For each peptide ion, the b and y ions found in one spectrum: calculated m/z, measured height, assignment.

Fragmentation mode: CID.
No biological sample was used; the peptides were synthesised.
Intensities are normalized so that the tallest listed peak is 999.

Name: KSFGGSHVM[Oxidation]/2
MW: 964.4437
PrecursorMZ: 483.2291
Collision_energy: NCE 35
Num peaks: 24
166.05 587 y1
216.13 41 b2
239.13 11 b5²⁺
245.11 17 y4²⁺
265.12 163 y2
273.62 3 y5²⁺
282.64 8 b6²⁺
302.13 7 y6²⁺
351.17 139 b7²⁺
363.20 66 b3
375.67 82 y7²⁺
400.71 403 b8²⁺
402.18 837 y3
419.18 258 y8²⁺
420.22 252 b4
477.25 218 b5
489.21 32 y4
546.23 47 y5
564.28 45 b6
603.26 158 y6
701.34 299 b7
750.32 215 y7
800.40 999 b8
837.36 617 y8

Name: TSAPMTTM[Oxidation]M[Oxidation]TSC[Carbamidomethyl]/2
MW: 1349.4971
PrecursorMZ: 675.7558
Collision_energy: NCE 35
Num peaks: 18
260.12 69 b3
266.08 75 y2
357.18 76 b4
367.13 70 y3
488.22 617 b5
514.16 190 y4
589.27 294 b6
661.20 353 y5
690.31 65 b7
762.25 377 y6
837.35 97 b8
863.29 999 y7
984.38 61 b9
994.33 7 y8
1085.43 114 b10
1091.39 444 y9
1162.42 17 y10
1172.46 134 b11

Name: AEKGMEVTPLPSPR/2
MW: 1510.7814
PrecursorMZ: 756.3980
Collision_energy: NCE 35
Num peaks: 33
272.17 52 y2
329.18 20 b3
359.20 29 y3
373.18 28 b7²⁺
384.22 23 y7²⁺
386.20 75 b4
456.26 407 y4
472.23 19 b9²⁺
498.28 14 y9²⁺
517.24 174 b5
563.80 30 y10²⁺
569.34 90 y5
577.30 36 b11²⁺
592.31 30 y11²⁺
620.82 23 b12²⁺
646.29 351 b6
656.36 999 y12²⁺
666.39 923 y6
669.34 65 b13²⁺
720.88 123 y13²⁺
745.35 317 b7
767.44 636 y7
846.40 349 b8
866.51 414 y8
943.46 39 b9
995.55 469 y9
1056.54 269 b10
1126.59 154 y10
1153.59 38 b11
1183.61 574 y11
1240.62 50 b12
1311.71 23 y12
1337.68 34 b13

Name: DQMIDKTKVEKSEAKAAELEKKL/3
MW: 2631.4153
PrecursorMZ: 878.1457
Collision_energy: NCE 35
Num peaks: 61
244.09 2 b2
259.17 3 y4²⁺
260.20 57 y2
315.71 2 y5²⁺
366.17 5 b6²⁺
375.13 124 b3
380.23 3 y6²⁺
388.29 122 y3
416.70 13 b7²⁺
451.27 10 y8²⁺
488.22 71 b4
515.32 23 y9²⁺
517.33 27 y4
530.28 19 b9²⁺
603.24 57 b5
615.36 21 y11²⁺
630.42 98 y5
658.85 131 b11²⁺
658.87 131 y12²⁺
702.36 54 b12²⁺
722.92 134 y13²⁺
731.34 30 b6
759.46 65 y6
766.88 125 b13²⁺
787.44 57 y14²⁺
802.40 236 b14²⁺
830.50 115 y7
832.39 92 b7
836.98 101 y15²⁺
866.45 316 b15²⁺
901.03 40 y16²⁺
901.54 294 y8
901.97 294 b16²⁺
937.49 103 b17²⁺
951.55 183 y17²⁺
960.48 46 b8
1002.01 193 b18²⁺
1015.60 339 y18²⁺
1029.63 87 y9
1058.55 267 b19²⁺
1059.55 71 b9
1073.11 379 y19²⁺
1100.67 96 y10
1123.07 999 b20²⁺
1129.65 367 y20²⁺
1187.12 967 b21²⁺
1188.59 297 b10
1195.17 220 y21²⁺
1229.71 41 y11
1316.69 107 b11
1316.74 107 y12
1403.72 4 b12
1444.84 4 y13
1532.76 16 b13
1573.88 5 y14
1603.80 12 b14
1672.95 2 y15
1731.89 6 b15
1801.04 1 y16
1802.93 3 b16
1873.97 2 b17

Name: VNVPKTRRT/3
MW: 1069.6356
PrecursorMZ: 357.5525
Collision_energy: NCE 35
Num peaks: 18
120.07 1 y1
214.12 272 b2
267.16 2 y4²⁺
269.67 1 b5²⁺
313.19 65 b3
320.19 3 b6²⁺
331.21 14 y5²⁺
379.74 770 y6²⁺
398.25 7 b7²⁺
410.24 1 b4
429.27 999 y7²⁺
432.27 1 y3
476.30 7 b8²⁺
486.29 740 y8²⁺
538.33 1 b5
639.38 1 b6
661.41 1 y5
758.46 1 y6

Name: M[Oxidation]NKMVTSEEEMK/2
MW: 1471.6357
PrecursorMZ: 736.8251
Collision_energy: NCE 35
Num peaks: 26
262.09 82 b2
278.15 250 y2
390.18 162 b3
407.20 99 y3
469.21 40 b8²⁺
521.22 265 b4
536.24 274 y4
542.24 53 y9²⁺
598.25 88 b10²⁺
606.29 206 y10²⁺
620.29 340 b5
663.31 150 y11²⁺
663.77 150 b11²⁺
665.28 147 y5
721.34 166 b6
752.31 263 y6
808.37 26 b7
853.36 970 y7
937.41 136 b8
952.43 999 y8
1066.45 98 b9
1083.47 947 y9
1195.50 235 b10
1211.56 179 y10
1325.61 45 y11
1326.54 125 b11

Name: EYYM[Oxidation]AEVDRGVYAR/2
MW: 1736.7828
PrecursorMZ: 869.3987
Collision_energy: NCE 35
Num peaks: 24
293.11 8 b2
409.22 57 y3
456.18 43 b3
468.26 53 y8²⁺
508.29 36 y4
565.31 272 y5
568.30 93 y10²⁺
603.21 10 b4
615.76 23 b10²⁺
665.29 15 b11²⁺
674.25 29 b5
721.41 999 y6
723.35 142 y12²⁺
782.34 72 b13²⁺
804.88 190 y13²⁺
836.44 253 y7
902.36 62 b7
935.51 120 y8
1017.39 97 b8
1173.49 18 b9
1230.51 25 b10
1329.58 24 b11
1492.64 27 b12
1563.68 69 b13

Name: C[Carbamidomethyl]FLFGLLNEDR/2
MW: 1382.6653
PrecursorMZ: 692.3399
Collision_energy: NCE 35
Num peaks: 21
290.15 69 y2
308.11 272 b2
419.19 66 y3
421.19 701 b3
482.25 16 y8²⁺
533.23 411 y4
538.79 34 y9²⁺
568.26 220 b4
612.32 13 y10²⁺
625.28 69 b5
646.32 461 y5
738.36 219 b6
759.40 143 y6
816.42 999 y7
851.45 227 b7
963.49 936 y8
965.49 43 b8
1076.57 461 y9
1094.53 50 b9
1209.56 32 b10
1223.64 10 y10

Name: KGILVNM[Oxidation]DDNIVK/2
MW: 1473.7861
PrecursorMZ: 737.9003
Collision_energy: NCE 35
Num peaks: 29
246.18 172 y2
299.21 118 b3
359.27 35 y3
412.29 245 b4
444.24 2 b8²⁺
473.31 687 y4
482.72 34 y8²⁺
511.36 578 b5
532.26 35 y9²⁺
558.77 177 b10²⁺
588.34 574 y5
615.31 525 b11²⁺
625.40 87 b6
645.34 70 y11²⁺
664.85 29 b12²⁺
673.85 103 y12²⁺
703.36 160 y6
772.44 45 b7
850.40 190 y7
887.47 467 b8
964.44 999 y8
1002.49 789 b9
1063.51 541 y9
1116.54 378 b10
1176.59 327 y10
1229.62 709 b11
1289.68 48 y11
1328.69 632 b12
1346.70 441 y12

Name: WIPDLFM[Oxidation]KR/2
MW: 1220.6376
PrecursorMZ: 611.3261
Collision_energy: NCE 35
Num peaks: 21
175.12 5 y1
299.16 3 y4²⁺
300.17 56 b2
303.21 3 y2
355.70 36 y5²⁺
397.22 1 b3
413.22 8 y6²⁺
450.25 6 y3
461.74 999 y7²⁺
512.25 7 b4
518.29 22 y8²⁺
524.27 1 b8²⁺
597.32 24 y4
625.33 3 b5
710.40 46 y5
772.40 2 b6
825.43 13 y6
919.44 2 b7
922.48 388 y7
1035.57 2 y8
1047.53 5 b8

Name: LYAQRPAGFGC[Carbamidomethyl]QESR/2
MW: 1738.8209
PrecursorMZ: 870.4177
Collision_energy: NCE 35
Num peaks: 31
262.15 94 y2
277.15 41 b2
391.19 6 y3
429.24 25 b8²⁺
442.19 9 y7²⁺
470.70 7 y8²⁺
476.25 27 b4
519.25 15 y4
554.75 41 y10²⁺
611.30 45 b11²⁺
632.35 253 b5
675.32 7 b12²⁺
679.28 77 y5
696.83 41 y12²⁺
729.40 17 b6
732.34 37 y13²⁺
736.30 69 y6
739.85 50 b13²⁺
783.36 50 b14²⁺
800.44 65 b7
857.46 94 b8
883.37 70 y7
940.39 119 y8
1004.53 54 b9
1011.43 30 y9
1061.55 44 b10
1108.48 999 y10
1221.58 31 b11
1349.64 34 b12
1478.68 315 b13
1565.72 82 b14